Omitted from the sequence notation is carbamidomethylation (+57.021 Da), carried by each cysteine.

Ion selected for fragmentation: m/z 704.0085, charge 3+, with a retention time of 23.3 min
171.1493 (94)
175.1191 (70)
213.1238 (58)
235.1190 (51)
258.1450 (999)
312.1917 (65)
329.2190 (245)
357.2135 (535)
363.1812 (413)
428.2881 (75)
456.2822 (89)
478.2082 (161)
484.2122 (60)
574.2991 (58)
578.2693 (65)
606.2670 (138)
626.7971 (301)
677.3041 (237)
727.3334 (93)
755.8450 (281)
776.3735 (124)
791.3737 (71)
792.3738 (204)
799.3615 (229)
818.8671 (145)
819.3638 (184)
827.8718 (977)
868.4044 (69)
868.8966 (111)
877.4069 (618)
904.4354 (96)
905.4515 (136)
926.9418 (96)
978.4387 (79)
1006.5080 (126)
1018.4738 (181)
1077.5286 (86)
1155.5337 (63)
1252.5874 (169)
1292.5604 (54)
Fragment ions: {"y1": 175.1191, "internal-PH": 235.1190, "b3": 258.1450, "a4": 329.2190, "b4": 357.2135, "y3": 363.1812, "a5": 428.2881, "b5": 456.2822, "y4": 478.2082, "y11^2": 578.2693, "y6": 606.2670, "y12^2": 626.7971, "y7": 677.3041, "y15^2": 727.3334, "y16^2": 755.8450, "y8": 776.3735, "y17^2": 799.3615, "y18-H2O^2": 818.8671, "y18-NH3^2": 819.3638, "y18^2": 827.8718, "y19-H2O^2": 868.4044, "y19-NH3^2": 868.8966, "y19^2": 877.4069, "y9": 904.4354, "y20^2": 926.9418, "y10": 1018.4738, "y11": 1155.5337, "y12": 1252.5874}
Putative peptide: SGLVVGSGGGSPHNQVAGADGMR
Posterior probability: 99%
PTMs: none
Formula: C85H140N30O31S
Calculated monoisotopic mass: 2109.0021 Da
Explained intensity: 86%
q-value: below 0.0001
Source protein: 3-oxoacyl-[acyl-carrier-protein] synthase 1 (fabB, A0A6L9JP37)
Residues: 98-120
Measured neutral mass: 2109.004 Da
Order not shown by the fragments: S1-L3, G9-S11, G18-A19, G21-M22

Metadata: In terms of species, the sample is from Photorhabdus laumondii. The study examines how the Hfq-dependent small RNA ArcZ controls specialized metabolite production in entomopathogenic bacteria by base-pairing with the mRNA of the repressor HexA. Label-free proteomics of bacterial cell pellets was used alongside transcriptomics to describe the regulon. The enzyme used for digestion was trypsin. Data were collected on Q Exactive.